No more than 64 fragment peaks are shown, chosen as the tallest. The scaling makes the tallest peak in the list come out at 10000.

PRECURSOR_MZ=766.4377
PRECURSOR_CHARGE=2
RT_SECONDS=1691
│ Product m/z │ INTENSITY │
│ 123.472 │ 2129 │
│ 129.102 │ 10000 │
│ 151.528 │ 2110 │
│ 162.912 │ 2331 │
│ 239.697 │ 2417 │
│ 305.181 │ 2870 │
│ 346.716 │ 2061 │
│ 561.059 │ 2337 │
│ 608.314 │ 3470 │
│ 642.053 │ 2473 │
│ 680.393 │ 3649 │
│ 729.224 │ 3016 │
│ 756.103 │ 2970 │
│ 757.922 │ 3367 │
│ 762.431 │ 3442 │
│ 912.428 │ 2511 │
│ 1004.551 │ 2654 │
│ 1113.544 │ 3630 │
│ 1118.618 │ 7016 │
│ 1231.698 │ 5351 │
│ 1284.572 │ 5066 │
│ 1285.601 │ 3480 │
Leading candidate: ATKINELGSVTIASK
Match probability: 90%
Chemical formula: C66H118N18O23; Theoretical neutral mass: 1530.8617 Da; Error: -0.6 ppm; Bond coverage: 6 of 14; Observed mass: 1530.861 Da
Annotation:
305.18 y3+
762.43 y8+
1004.55 y10+
1118.62 y11+
1231.70 y12+
680.39 y13++
129.10 y1-H2O+
757.92 precursor-NH3++

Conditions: Proteins were cut into peptides with trypsin. Peptides were fragmented with HCD and the spectra were recorded on LTQ Orbitrap Elite.